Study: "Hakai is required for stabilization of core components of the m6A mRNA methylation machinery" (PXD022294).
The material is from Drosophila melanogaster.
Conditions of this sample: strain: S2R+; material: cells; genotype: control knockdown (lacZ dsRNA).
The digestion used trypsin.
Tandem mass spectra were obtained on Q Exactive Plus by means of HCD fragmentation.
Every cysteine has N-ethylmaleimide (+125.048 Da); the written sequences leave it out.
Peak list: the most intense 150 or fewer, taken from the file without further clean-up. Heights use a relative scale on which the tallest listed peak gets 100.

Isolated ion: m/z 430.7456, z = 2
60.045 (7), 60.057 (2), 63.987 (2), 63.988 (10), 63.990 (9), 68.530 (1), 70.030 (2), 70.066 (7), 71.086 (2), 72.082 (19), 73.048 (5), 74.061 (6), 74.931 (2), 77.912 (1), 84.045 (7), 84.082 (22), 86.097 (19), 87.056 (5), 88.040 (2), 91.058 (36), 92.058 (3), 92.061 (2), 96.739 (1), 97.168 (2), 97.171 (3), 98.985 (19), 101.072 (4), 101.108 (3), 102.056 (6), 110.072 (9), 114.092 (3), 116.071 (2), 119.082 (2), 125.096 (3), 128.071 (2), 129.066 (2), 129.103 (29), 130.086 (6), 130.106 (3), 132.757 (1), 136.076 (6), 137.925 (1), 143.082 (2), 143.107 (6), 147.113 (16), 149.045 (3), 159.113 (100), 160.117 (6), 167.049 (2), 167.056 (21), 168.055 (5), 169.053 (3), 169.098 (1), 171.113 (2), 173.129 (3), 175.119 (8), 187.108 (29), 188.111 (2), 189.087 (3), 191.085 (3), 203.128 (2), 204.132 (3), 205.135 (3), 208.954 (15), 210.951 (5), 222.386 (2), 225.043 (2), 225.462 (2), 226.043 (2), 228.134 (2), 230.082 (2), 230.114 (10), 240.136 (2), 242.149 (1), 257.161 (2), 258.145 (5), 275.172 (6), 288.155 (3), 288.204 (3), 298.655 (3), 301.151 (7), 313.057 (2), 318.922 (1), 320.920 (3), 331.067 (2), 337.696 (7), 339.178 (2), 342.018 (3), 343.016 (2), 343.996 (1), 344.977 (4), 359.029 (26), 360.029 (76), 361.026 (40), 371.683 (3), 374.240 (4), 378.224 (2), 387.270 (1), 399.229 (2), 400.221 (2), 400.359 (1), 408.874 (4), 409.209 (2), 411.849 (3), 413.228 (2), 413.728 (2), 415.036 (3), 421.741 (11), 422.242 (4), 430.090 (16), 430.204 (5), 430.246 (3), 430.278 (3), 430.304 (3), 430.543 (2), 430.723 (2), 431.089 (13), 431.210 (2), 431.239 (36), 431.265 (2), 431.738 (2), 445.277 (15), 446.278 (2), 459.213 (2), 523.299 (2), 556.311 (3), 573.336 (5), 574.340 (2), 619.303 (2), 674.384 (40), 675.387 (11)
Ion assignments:
147.113,y1
275.172,y2
374.240,y3
445.277,y4
573.336,y5
674.384,y6
337.696,y6(2+)
187.108,b2
288.155,b3
129.103,y1-18
130.086,y1-17
257.161,y2-18
258.145,y2-17
556.311,y5-17
378.224,y7-18(2+)
169.098,b2-18
60.045,a1
159.113,a2
421.741,parent-18(2+)
301.151,int. TQA
400.221,int. VTQA
72.082,immonium V
74.061,immonium T
84.045,immonium Q-17
84.082,immonium K-17
101.072,immonium Q
101.108,immonium K
130.106,y1-18 iso1
160.117,a2 iso1
188.111,b2 iso1
422.242,parent-18(2+) iso1
446.278,y4 iso1
574.340,y5 iso1
675.387,y6 iso1
Assignment: SVTQAVQK
Posterior probability: 0.99
Modified residues: none
Formula: C36H65N11O13
Matched intensity: 40%
Bond coverage: 6 of 7
Order not shown by the fragments: S1-V2